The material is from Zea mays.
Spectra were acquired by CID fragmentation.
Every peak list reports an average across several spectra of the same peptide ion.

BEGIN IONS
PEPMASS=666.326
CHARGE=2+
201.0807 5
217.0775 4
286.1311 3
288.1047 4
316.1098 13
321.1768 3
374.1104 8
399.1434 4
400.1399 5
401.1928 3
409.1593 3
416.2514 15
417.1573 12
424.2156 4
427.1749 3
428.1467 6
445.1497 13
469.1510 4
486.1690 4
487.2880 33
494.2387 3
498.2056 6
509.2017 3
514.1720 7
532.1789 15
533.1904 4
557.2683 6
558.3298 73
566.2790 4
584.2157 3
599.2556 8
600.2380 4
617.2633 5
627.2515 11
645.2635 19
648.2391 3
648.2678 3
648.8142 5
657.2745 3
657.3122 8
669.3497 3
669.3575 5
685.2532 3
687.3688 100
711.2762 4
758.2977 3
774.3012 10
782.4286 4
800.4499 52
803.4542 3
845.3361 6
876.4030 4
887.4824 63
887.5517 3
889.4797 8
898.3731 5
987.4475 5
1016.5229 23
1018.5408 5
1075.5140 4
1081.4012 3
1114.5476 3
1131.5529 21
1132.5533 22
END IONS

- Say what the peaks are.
  - y3 +QLR, 416.2514
- y4 +A, 487.2880
- y5 +A, 558.3298
- y6 +E, 687.3688
- y7 +L, 800.4499
- y8 +S, 887.4824
- y9 +E, 1016.5229
- y10 +D, 1131.5529
- y10^2+, 566.2790
- b2 +AE, 201.0807
- b3 +D, 316.1098
- b4 +E, 445.1497
- b5 +S, 532.1789
- b6 +L, 645.2635
- b7 +E, 774.3012
- b8 +A, 845.3361
- y6-H2O, 669.3575
- y7-H2O, 782.4286
- y10-H2O^2+, 557.2683
- b5-H2O, 514.1720
- b6-H2O, 627.2515
- b9-H2O, 898.3731
- a4, 417.1573
- a6, 617.2633
- prec-H2O^2+, 657.3122
- internal-ES, 217.0775
- internal-EDE, 374.1104
- internal-SLEA, 401.1928
- b5 isotope, 533.1904
- y10 isotope, 1132.5533

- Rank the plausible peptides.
    AEDESLEAAQLR (prob. 99%)

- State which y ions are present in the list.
  y3, y4, y5, y6, y7, y8, y9 and y10.

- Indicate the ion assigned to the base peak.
  m/z 687.3688 = y6; the last 6 residues (EAAQLR), charge 1+.

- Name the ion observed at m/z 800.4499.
  The signal at m/z 800.4499 is annotated y7: the last 7 residues (LEAAQLR), charge 1+.

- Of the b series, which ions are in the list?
  b2, b3, b4, b5, b6, b7 and b8.